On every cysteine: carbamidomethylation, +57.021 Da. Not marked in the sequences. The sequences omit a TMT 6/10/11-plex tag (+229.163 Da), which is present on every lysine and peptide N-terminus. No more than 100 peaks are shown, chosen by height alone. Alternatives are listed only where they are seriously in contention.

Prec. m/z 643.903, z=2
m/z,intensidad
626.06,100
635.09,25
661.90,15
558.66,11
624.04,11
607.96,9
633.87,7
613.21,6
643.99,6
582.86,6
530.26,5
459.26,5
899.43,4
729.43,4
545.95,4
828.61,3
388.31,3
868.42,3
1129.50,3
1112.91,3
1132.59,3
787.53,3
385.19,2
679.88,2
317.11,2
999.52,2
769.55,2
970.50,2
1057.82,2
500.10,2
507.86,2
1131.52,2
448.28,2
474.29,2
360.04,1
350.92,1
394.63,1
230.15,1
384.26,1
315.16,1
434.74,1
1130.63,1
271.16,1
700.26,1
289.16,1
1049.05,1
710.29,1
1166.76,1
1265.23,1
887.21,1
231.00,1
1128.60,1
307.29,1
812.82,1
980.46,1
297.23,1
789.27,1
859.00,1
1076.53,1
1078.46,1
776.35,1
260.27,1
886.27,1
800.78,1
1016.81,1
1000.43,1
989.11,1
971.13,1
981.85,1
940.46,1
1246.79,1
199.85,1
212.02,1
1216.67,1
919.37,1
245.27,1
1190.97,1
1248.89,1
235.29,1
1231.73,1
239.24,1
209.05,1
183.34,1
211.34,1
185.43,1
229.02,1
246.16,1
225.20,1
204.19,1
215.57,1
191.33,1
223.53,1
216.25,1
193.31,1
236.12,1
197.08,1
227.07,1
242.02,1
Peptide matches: {"SAAVAASVILR": 0.99}
Modifications: only the fixed ones | Molecular formula: C54[13C]4H104N15[15N]O16 | Bond coverage: 7 of 10 | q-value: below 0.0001 | Protein match: UDP-glucuronosyltransferase 3A2 (UGT3A2, Q3SY77) | Position in protein: 435-445 | Neutral mass: 1285.791 Da | Residues whose order the peaks leave open: A5-S7, V8-I9
Matched peaks:
- y7, 729.43
- y8, 828.61
- y9, 899.43
- y10, 970.50
- b1, 317.11
- b2, 388.31
- b3, 459.26
- b4, 558.66
- b7, 787.53
- b9, 999.52
- b10, 1112.91
- b7-H2O, 769.55
- b8-H2O, 868.42
- a4, 530.26
- prec-H2O 2+, 635.09
- b9 isotope, 1000.43

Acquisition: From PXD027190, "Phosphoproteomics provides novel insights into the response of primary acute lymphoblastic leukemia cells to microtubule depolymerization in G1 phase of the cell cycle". The analysed material came from Homo sapiens. Recorded for this sample: strain: ALL-5 primary acute lymphoblastic leukemia cells; material: cells (G1 phase, elutriated); health: acute lymphoblastic leukemia; medium: Iscove's Modified Dulbecco's Medium with supplements; extract: phosphopeptide enriched (TiO2 and Fe-NTA). Digestion was done with trypsin. Tandem mass spectra were obtained on Orbitrap Fusion Lumos. Fragment masses are of low resolution, good to about 0.5 m/z.